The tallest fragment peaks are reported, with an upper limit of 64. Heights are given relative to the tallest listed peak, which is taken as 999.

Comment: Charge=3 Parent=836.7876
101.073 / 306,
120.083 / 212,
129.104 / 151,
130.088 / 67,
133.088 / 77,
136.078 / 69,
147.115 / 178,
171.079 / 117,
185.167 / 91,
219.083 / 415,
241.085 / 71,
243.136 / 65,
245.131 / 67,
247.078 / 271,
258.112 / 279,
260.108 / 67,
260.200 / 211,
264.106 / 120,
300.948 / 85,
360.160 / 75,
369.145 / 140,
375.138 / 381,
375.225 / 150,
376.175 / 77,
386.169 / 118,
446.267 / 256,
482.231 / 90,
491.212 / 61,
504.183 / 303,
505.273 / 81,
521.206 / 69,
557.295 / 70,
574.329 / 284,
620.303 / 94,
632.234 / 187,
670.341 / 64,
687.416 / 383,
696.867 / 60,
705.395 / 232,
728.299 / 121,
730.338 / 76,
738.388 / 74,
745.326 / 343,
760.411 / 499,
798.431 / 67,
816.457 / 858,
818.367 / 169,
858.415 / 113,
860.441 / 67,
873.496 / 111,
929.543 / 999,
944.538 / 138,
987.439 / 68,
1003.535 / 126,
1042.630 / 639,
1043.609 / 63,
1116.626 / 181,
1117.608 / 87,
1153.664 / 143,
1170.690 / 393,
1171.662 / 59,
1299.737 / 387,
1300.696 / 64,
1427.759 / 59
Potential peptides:
* IRYGDSTPILFETAAIPMNIASK (confidence 90%)
Modifications: none
Monoisotopic mass: 2507.3094 Da
Bonds covered: 7 of 22
Taxon: Brochothrix thermosphacta
Precursor neutral mass: 2507.341 Da
Ion assignments:
m/z 120.083: imm. F
m/z 129.104: y1-H2O
m/z 130.088: y1-NH3
m/z 136.078: imm. Y
m/z 147.115: y1
m/z 696.867: b12++
m/z 738.388: b13-H2O++
m/z 760.411: y7
m/z 873.496: y8
m/z 944.538: y9
m/z 1003.535: b9
m/z 1116.626: b10
Probable second peptide in the scan: DMQEQLIELQADLK, 2+, precursor 837.44. Ions: b2 247.078, y2 260.200, b3 375.138, y4 446.267, b4 504.183, y5 574.329, y6 687.416, b6 745.326, y7 816.457, b7 858.415, y8 929.543, y9 1042.630, y10 1170.690, y11 1299.737

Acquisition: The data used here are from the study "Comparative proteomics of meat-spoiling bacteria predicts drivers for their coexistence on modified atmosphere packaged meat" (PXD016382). Recorded for this sample: material: bacterial cells; medium: meat simulation medium; time: exponential growth phase. Peptides were produced with trypsin as the protease. Precursors were fragmented using HCD; instrument: Q Exactive HF-X.